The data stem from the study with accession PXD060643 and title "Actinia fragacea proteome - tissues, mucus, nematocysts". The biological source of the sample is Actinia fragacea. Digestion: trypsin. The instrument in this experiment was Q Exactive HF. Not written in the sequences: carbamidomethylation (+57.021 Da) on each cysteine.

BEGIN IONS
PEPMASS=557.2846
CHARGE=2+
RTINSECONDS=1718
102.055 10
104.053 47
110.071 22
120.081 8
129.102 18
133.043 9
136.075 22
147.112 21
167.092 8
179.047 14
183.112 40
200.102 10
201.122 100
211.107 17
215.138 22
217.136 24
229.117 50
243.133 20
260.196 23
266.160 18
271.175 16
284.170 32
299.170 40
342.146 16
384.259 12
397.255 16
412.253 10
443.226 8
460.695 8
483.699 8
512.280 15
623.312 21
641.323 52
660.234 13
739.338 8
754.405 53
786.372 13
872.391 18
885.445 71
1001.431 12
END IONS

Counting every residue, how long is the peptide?
Its length is 9 residues.

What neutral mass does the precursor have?
1112.555 Da. Working: subtract the proton mass 1.00728 from the m/z, then multiply by 2.

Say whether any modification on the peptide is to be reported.
The answer is no.

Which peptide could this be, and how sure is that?
EVMLEDLHK
Posterior probability: 99%
Not ruled out: none in contention

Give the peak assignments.
201.12 a2+
885.45 y7+
754.41 y6+
641.32 y5+
229.12 b2+
104.05 imm. M
284.17 y2+
215.14 int(LE-CO)
110.07 imm. H
623.31 y5-H2O+
147.11 y1+
243.13 int(LE)
266.16 y2-H2O+
129.10 y1-H2O+
211.11 b2-H2O+
397.26 y3+
342.15 b3-H2O+
512.28 y4+
102.06 a1+
443.23 y7++

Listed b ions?
b2.

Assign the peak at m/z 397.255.
mz=397.255; ion=y3+; description=the last 3 residues (LHK), charge 1+

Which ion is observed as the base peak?
The peak at m/z 201.122 is a2+: the first 2 residues (EV), charge 1+, minus CO.